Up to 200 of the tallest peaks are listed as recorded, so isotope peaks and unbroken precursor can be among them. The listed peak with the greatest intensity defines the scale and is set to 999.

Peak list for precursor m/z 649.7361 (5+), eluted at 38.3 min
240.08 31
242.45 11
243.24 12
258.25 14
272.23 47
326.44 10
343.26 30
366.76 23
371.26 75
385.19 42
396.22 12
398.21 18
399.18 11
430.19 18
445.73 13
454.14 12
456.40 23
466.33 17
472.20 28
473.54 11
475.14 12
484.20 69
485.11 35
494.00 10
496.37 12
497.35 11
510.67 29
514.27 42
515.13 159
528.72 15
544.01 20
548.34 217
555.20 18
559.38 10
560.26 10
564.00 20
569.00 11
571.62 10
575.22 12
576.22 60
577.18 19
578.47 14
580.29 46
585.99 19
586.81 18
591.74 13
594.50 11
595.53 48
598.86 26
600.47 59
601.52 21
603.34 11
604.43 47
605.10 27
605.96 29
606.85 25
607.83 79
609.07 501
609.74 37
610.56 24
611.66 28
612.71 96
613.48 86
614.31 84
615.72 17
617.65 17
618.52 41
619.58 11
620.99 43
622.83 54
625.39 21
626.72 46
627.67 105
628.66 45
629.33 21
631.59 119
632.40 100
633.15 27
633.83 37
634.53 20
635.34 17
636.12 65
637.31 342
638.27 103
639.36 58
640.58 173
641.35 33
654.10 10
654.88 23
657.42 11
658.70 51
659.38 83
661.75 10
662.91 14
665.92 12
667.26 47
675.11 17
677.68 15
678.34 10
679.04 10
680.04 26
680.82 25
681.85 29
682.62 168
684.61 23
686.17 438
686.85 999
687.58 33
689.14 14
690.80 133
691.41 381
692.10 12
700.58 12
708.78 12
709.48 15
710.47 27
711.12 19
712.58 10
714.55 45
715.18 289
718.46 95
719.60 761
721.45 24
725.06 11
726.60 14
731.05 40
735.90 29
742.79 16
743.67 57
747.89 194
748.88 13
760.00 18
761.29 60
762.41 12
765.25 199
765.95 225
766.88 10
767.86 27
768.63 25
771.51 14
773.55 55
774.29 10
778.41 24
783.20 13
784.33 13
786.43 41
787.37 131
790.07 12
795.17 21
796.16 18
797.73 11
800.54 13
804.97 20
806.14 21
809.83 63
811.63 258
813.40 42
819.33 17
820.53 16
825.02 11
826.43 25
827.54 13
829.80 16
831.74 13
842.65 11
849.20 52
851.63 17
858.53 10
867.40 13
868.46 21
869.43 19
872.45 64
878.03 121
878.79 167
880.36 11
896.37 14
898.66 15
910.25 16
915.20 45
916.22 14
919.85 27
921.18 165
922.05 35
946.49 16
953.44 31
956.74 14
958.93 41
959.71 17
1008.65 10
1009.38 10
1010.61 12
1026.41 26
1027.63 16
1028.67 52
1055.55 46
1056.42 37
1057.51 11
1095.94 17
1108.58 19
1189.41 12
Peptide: VSALIESLNQK[+6.0201]PQSTGDHPQPTDTTHTTTK[+6.0201] (0.99)
PTMs: a heavy SILAC label on K11 and a heavy SILAC label on K30
Formula: C124[13C]12H222N40O51
Calculated mass: 3243.6410 Da
Error: +1.0 ppm
Protein match: DnaJ homolog subfamily B member 12 (Dnajb12, Q9QYI4)
Residues: 43-72
Taxon: Mus musculus
Measured neutral mass: 3243.644 Da
Order not shown by the fragments: V1-L4, E6-Q10, P12-T15, G16-K30
Peak identities: 686.17 = y19+++ | 811.63 = y22+++ or b23-H2O+++ | 548.34 = y15+++ | 921.18 = y25+++ | 371.26 = b4 | 484.20 = b5 | 1055.55 = b10 | 1056.42 = b10 13C

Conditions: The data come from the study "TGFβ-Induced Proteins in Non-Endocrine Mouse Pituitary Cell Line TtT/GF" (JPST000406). Organism of origin: Mus musculus. The sample: strain: TtT/GF; material: cultured cells; silac mix: vehicle (light) and TGFβ (heavy); fraction: fraction 14. Protease for the digest: trypsin. Spectra were acquired on LTQ Orbitrap. Fragment m/z values are accurate only to about 0.5.